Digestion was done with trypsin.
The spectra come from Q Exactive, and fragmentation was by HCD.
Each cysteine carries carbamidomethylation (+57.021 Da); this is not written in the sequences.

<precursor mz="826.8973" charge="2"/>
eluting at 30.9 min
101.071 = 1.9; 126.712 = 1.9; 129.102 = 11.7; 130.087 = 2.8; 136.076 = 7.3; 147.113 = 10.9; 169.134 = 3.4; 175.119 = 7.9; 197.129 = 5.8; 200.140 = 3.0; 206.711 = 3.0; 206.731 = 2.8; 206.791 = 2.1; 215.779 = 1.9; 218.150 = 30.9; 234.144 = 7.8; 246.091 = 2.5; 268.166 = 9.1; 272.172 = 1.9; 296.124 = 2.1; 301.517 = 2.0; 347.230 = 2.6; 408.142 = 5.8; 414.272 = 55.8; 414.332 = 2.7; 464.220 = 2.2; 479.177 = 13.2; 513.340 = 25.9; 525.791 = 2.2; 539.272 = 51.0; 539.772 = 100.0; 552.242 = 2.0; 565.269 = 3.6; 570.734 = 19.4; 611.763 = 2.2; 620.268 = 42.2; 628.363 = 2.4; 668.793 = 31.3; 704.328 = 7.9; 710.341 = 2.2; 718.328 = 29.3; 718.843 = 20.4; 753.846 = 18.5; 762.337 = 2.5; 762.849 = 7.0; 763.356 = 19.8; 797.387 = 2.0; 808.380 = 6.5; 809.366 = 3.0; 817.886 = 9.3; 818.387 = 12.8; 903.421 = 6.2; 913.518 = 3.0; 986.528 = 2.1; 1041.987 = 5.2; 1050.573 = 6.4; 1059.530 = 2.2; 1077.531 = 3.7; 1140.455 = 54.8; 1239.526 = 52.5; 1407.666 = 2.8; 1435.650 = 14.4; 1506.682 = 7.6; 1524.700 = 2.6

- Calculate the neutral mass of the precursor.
  Take the m/z, subtract 1.00728, multiply what remains by 2, and you get 1651.780 Da.

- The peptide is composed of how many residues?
  Residues: 14.

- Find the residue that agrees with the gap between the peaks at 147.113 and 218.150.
  The separation is 71.037, consistent with alanine (A) at residue mass 71.037.

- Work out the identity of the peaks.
  147.113 [y1] | 218.150 [y2] | 414.272 [y4] | 513.340 [y5] | 628.363 [y6] | 913.518 [y8] | 1050.573 [y9] | 525.791 [y9^2] | 1140.455 [b9] | 570.734 [b9^2] | 1239.526 [b10] | 620.268 [b10^2] | 668.793 [b11^2] | 1435.650 [b12] | 718.328 [b12^2] | 1506.682 [b13] | 753.846 [b13^2] | 129.102 [y1-H2O] | 130.087 [y1-NH3] | 200.140 [y2-H2O] | 710.341 [y12-NH3^2] | 817.886 [precursor-H2O^2] | 818.387 [precursor-NH3^2] | 169.134 [internal VP-CO] | 197.129 [internal VP] | 268.166 [internal PVA] | 101.071 [imm(Q)]

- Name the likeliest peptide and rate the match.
  SEQEEHREDVPVAK, probability 99%

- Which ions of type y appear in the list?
  y1, y2, y4, y5, y6, y8 and y9.

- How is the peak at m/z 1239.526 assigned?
  Peak m/z 1239.526 -> b10: the first 10 residues (SEQEEHREDV), charge 1+.